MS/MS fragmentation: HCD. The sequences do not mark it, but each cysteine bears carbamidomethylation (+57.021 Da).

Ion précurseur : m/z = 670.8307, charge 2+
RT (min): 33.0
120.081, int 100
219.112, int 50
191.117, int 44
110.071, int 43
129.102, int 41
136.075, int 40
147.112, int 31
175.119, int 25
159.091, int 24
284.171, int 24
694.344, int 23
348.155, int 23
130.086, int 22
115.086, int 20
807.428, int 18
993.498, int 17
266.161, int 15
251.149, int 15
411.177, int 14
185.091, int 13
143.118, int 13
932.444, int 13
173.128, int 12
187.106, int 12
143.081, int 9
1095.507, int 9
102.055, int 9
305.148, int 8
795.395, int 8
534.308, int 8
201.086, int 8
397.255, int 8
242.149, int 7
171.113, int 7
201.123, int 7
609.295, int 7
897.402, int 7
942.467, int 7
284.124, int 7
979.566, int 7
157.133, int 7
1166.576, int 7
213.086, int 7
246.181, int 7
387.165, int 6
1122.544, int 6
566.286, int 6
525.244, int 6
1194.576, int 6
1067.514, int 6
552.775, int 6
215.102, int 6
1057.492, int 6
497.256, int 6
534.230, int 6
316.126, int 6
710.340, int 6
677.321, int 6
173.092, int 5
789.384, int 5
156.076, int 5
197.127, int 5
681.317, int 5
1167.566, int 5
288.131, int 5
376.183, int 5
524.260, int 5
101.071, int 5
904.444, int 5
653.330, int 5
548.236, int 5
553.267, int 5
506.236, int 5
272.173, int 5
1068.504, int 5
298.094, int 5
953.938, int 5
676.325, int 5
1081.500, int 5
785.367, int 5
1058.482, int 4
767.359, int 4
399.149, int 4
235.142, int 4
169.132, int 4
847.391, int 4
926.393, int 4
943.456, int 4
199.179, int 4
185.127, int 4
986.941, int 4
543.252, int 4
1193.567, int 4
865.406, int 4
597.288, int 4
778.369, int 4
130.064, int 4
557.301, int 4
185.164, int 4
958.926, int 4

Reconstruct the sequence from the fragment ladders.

The precursor has m/z 670.8307 and charge 2+, which gives a neutral mass of 1339.647 Da.

Start at 19.018 (water plus a proton) and follow the y series from the C-terminus:
y1 147.112: +128.094 = K
y2 284.171: +137.059 = H
y3 397.255: +113.084 = L/I
y4 534.308: +137.053 = H
y5 694.344: +160.036 = C(+57.02)
y6 807.428: +113.084 = L/I
y7 993.498: +186.070 = W
y8 1122.544: +129.046 = E
Mass difference, last y ion to MH+: 218.11 = a gap consistent with A + F

b ions read from the N-terminal end; the starting point is a proton (1.007):
b2 219.112: +218.105 = a gap consistent with A + F
b3 348.155: +129.043 = E
b4 534.230: +186.075 = W
b(n) 1057.492: +523.262 = a gap of unknown composition
Delta mass, final b ion to full peptide (MH+ minus water): 265.15 = a gap consistent with H + K

Sequence with mass gaps: [218.105]EWLCHLHK. L is written for L/I.

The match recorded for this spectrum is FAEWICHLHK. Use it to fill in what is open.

218.105 Da is FA, whose residues add up to 218.106.
The peptide's calculated mass is 1339.650 Da.

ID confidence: confident
Assignments: 102.055 (Imm-E) | 110.071 (Imm-H) | 120.081 (Imm-F) | 129.102 (y1-H2O) | 130.086 (y1-NH3) | 147.112 (y1) | 159.091 (Imm-W) | 173.092 (int AE-CO) | 191.117 (a2) | 201.086 (int AE) | 219.112 (b2) | 251.149 (int HL) | 266.161 (y2-H2O) | 284.171 (y2) | 288.131 (int EW-CO) | 298.094 (int CH) | 316.126 (int EW) | 348.155 (b3) | 387.165 (int AEW) | 397.255 (y3) | 411.177 (int ICH) | 497.256 (y7^2+) | 506.236 (a4) | 524.260 (int ICHL) | 534.230 (b4) | 534.308 (y4) | 548.236 (int CHLH) | 552.775 (y8-H2O^2+) | 553.267 (y8-NH3^2+) | 677.321 (y5-NH3) | 694.344 (y5) | 807.428 (y6) | 926.393 (b7-H2O) | 993.498 (y7) | 1057.492 (b8) | 1122.544 (y8)